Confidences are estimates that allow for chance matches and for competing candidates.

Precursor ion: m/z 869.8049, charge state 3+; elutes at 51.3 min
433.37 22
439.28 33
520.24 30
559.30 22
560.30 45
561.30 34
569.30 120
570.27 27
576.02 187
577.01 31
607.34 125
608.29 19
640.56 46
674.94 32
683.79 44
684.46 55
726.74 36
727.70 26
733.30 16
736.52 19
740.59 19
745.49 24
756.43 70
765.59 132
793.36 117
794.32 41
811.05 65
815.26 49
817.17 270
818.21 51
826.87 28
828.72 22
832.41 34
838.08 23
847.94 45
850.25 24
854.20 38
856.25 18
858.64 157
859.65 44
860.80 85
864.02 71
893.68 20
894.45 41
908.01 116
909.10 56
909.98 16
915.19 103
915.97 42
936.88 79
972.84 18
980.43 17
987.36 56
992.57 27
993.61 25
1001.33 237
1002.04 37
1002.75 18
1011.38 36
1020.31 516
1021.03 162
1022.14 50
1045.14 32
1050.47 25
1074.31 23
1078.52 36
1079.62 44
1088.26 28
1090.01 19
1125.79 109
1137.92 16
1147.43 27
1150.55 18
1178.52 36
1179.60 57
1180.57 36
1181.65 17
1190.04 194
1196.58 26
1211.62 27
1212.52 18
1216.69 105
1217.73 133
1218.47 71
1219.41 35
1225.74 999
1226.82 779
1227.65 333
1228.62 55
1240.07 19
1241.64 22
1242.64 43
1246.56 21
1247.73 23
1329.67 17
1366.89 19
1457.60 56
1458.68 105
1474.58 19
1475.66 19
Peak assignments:
- 433.37: y2
- 520.24: y3
- 607.34: y4
- 793.36: y6
- 576.02: y7++
- 765.59: y10++
- 858.64: y12++
- 915.19: y13++
- 1020.31: y15++
- 1247.73: y18++
- 569.30: b4
- 1078.52: b9
- 1241.64: b10
- 1457.60: b12
- 908.01: b13++
- 1001.33: b15++
- 1088.26: b17++
- 570.27: b4 isotope
- 608.29: y4 isotope
- 794.32: y6 isotope
Sequence: (ac)-AC(nem)ARPLISVYSEK(tmt)GESSGK(tmt) [near certain, 99%]
Mods: acetylation on the N-terminus, N-ethylmaleimide on C2, a TMT 6/10/11-plex tag on K13 and a TMT 6/10/11-plex tag on K19 | Monoisotopic mass: 2606.3780 Da | Precursor error: +5.7 ppm | Share of listed intensity explained: 27% | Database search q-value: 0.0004 | Source protein: Large ribosomal subunit protein uL4 (Rpl4, Q9D8E6) | Position in protein: 2-20 | Measured neutral mass: 2606.393 Da | Order not shown by the fragments: C2-R4, P5-L6, S8-V9, S11-E12, G14-E15, G18-K19

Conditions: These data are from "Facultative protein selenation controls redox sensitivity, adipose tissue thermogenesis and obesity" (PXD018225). Species sampled: Mus musculus. The study developed a mass spectrometric method to detect selenium incorporated into proteins in place of sulfur, focusing on thermogenic adipose tissue in mice. It examined facultative selenocysteine incorporation at cysteine sites such as UCP1 C253 and the effect of dietary selenium supplementation. For digestion, trypsin was used. Mass spectrometer: LTQ Orbitrap Velos. Fragmentation method: CID. MS2 resolution: low (0.5 m/z tolerance).